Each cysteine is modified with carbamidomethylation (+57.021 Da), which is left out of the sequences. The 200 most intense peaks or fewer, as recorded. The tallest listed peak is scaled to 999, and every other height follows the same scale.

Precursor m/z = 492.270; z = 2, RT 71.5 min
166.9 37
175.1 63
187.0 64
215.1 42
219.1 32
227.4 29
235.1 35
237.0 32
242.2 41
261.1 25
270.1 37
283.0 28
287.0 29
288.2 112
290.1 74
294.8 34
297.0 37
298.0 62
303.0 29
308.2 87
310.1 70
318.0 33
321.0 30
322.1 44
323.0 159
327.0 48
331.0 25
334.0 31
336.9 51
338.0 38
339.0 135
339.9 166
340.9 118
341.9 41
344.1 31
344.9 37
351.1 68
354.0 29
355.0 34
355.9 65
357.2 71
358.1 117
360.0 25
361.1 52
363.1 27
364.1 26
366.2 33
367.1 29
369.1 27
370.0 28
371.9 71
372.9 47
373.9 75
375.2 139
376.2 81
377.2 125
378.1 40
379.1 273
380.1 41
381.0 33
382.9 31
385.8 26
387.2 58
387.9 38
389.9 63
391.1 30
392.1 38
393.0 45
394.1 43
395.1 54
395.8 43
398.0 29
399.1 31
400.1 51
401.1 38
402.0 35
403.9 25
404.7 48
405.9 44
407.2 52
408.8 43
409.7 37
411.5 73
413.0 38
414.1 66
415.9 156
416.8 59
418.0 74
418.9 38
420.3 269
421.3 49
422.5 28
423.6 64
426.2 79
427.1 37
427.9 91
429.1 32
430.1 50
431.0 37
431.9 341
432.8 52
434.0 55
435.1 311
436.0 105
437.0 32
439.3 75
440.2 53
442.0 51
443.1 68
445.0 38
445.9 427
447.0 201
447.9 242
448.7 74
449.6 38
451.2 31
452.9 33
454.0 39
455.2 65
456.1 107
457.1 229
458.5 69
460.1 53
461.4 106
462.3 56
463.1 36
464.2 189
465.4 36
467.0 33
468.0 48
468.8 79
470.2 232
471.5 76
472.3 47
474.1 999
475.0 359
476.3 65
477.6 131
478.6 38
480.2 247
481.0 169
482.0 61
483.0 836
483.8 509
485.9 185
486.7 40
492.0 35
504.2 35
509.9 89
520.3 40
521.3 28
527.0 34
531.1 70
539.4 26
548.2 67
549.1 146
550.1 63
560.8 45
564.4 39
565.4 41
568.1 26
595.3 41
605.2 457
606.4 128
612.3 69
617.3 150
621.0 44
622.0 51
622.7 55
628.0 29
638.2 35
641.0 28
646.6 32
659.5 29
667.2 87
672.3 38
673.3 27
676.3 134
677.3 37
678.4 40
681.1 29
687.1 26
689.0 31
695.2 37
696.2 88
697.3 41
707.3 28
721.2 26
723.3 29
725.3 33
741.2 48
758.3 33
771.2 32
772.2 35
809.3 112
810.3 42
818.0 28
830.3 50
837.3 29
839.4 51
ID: GSYAGLFIR - 99%
Explained intensity: 20% | Cleavages seen: 6 of 8 | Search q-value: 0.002 | Protein match: Catalase-peroxidase 1 (katG1, Q7A978) | Measured neutral mass: 982.525 Da | Stretches of unproven order: G1-S2, G5-L6
What each peak is: y2 288.2, b3 308.2, b4 379.1, b4 isotope 380.1, y7++ 420.3, y3 435.1, precursor-H2O++ 483.0, b6 549.1, b6 isotope 550.1, y5 605.2, y5 isotope 606.4, y6 676.3, y6 isotope 677.3, b7 696.2, b7 isotope 697.3, b8 809.3, b8 isotope 810.3

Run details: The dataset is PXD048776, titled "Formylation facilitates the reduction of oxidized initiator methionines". organism=Escherichia coli. In vitro reduction of oxidized formylated substrate by MsrA or MsrB; peptides analysed on a 30 cm C18 nanoLC column with an Easy nLC-1200 coupled to an Orbitrap Fusion Lumos, positive mode, data-dependent acquisition with CID ion-trap MS2. Sample conditions: method: C18 nanoLC, Orbitrap Fusion Lumos, positive mode, DDA CID. Peptides were generated by digestion with trypsin. Ion dissociation was performed by CID. Low-resolution MS/MS; allow 0.5 m/z on fragment masses.